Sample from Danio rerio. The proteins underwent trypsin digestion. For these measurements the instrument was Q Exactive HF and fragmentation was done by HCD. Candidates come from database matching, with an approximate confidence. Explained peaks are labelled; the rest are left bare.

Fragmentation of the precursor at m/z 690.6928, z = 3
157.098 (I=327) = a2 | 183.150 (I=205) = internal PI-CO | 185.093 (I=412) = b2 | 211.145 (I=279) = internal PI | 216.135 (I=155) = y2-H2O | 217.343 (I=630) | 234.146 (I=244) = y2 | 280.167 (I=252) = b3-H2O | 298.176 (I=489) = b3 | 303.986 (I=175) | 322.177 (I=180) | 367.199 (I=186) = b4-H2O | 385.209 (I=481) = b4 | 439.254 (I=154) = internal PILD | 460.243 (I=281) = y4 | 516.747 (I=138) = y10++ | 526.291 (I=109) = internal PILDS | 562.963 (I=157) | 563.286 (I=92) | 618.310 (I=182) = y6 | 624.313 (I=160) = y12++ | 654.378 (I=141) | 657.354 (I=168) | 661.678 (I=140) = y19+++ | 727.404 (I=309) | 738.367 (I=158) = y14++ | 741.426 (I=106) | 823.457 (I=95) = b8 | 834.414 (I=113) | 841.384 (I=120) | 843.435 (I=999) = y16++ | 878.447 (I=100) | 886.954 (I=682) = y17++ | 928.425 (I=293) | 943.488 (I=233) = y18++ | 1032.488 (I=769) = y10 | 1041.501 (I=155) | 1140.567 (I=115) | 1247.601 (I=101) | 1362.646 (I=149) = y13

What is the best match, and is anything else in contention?
SPISPILDSKPTTN[+0.9840]GTPESK (prob. 0.95)